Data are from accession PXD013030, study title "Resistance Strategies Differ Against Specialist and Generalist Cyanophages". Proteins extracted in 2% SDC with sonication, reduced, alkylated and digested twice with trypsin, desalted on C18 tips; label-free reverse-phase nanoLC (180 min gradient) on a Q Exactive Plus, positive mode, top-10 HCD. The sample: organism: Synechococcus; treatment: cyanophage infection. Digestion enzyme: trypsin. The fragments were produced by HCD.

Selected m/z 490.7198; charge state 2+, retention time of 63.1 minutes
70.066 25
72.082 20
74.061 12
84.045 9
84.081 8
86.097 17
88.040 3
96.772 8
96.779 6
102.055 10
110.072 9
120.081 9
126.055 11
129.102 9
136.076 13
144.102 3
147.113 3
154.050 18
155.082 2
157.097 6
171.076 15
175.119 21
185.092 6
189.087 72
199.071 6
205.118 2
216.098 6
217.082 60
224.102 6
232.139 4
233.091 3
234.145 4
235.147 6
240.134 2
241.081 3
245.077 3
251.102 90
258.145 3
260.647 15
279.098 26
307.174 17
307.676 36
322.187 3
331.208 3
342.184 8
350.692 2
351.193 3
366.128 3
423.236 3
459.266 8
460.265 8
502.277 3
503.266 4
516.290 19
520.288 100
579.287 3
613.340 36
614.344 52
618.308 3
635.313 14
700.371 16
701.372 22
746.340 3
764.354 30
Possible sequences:
1. SEEDPTFR 99%
Modifications: none | Chemical formula: C41H61N11O17 | Monoisotopic mass: 979.4247 Da | Error: +0.4 ppm | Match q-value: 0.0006 | Measured neutral mass: 979.425 Da | Peptide ends: one end was not made by the enzyme | Order taken from the database: S1-E2
Annotation:
70.066 25 Imm-P
72.082 20 ?
74.061 12 Imm-T
84.045 9 Imm-E-H2O
84.081 8 ?
86.097 17 ?
88.040 3 Imm-D
96.772 8 ?
96.779 6 ?
102.055 10 Imm-E
110.072 9 ?
120.081 9 Imm-F
126.055 11 ?
129.102 9 ?
136.076 13 ?
144.102 3 ?
147.113 3 ?
154.050 18 ?
155.082 2 ?
157.097 6 ?
171.076 15 ?
175.119 21 y1
185.092 6 ?
189.087 72 a2
199.071 6 b2-H2O
205.118 2 ?
216.098 6 ?
217.082 60 b2
224.102 6 ?
232.139 4 ?
233.091 3 ?
234.145 4 ?
235.147 6 ?
240.134 2 ?
241.081 3 ?
245.077 3 ?
251.102 90 ?
258.145 3 ?
260.647 15 y4++
279.098 26 ?
307.174 17 ?
307.676 36 ?
322.187 3 y2
331.208 3 ?
342.184 8 ?
350.692 2 ?
351.193 3 ?
366.128 3 ?
423.236 3 y3
459.266 8 ?
460.265 8 ?
502.277 3 y4-H2O
503.266 4 y4-NH3
516.290 19 ?
520.288 100 y4
579.287 3 ?
613.340 36 ?
614.344 52 ?
618.308 3 ?
635.313 14 y5
700.371 16 ?
701.372 22 ?
746.340 3 y6-H2O
764.354 30 y6